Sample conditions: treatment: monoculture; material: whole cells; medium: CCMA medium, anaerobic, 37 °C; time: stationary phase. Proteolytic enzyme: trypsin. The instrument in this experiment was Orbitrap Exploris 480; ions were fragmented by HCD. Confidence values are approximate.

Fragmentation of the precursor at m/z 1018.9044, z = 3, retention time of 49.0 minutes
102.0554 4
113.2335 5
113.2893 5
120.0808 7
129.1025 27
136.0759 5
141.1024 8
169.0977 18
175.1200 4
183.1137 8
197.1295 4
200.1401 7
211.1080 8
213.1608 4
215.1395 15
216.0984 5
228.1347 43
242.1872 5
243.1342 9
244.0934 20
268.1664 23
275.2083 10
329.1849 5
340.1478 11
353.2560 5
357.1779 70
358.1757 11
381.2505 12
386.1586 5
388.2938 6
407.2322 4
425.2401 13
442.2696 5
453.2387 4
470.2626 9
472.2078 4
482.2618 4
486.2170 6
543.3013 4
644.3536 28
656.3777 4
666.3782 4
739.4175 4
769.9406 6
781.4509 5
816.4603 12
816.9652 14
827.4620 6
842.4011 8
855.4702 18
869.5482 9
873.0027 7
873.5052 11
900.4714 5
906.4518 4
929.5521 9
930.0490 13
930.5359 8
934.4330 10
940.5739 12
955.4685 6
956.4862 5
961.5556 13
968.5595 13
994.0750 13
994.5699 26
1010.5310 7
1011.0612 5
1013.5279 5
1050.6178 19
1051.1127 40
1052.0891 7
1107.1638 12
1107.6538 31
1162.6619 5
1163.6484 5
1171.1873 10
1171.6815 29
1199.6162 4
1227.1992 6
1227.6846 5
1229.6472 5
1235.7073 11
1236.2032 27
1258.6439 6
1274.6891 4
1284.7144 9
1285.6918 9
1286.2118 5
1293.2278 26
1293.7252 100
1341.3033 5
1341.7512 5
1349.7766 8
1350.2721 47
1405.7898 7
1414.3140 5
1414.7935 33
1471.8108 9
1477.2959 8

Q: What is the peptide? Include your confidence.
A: INEIDEQLIELIAERTSFAPEIAALKK, 99%

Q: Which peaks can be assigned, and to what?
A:
b_3+: 357.1779
b_2+: 228.1347
y_19++ M+1: 1051.1127
y_13-NH3+: 1414.7935
y_1-H2O+: 129.1025
y_22++ M+1: 1236.2032
y_23++: 1293.2278
y_18++ M+1: 994.5699
y_19++: 1050.6178
y_15++ M+1: 816.9652
y_17++ M+1: 930.0490
y_18++: 994.0750
y_15++: 816.4603
y_9+: 940.5739
y_20++: 1107.1638
y_22++: 1235.7073
b_3-NH3+: 340.1478
y_16++ M+1: 873.5052
y_2+: 275.2083
y_21++: 1171.1873
b_4+: 470.2626
y_8+: 869.5482
y_17++: 929.5521
y_23-NH3++: 1284.7144
b_2-NH3+: 211.1080
y_24++: 1349.7766
b_7+: 842.4011
y_16++: 873.0027
y_25-NH3++: 1405.7898
a_2+: 200.1401
immonium F: 120.0808
b_8+: 955.4685
y_3+: 388.2938
y_22-NH3++: 1227.1992
y_21-NH3++: 1162.6619
a_4+: 442.2696
a_3+: 329.1849
int. PEIAA: 482.2618
immonium E: 102.0554
int. NEID: 472.2078
b_4-NH3+: 453.2387

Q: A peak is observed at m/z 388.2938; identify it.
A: The peak at m/z 388.2938 is assigned to y_3+, which represents the last 3 residues (LKK), charge 1+.

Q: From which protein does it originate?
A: Chorismate mutase (aroQ, Q6LZP6, Methanococcus maripaludis), residues 16 to 42.

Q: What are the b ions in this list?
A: b2, b3, b4, b7 and b8.

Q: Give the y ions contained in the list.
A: y2, y3, y8, y9, y15, y16, y17, y18, y19, y20, y21, y22, y23 and y24.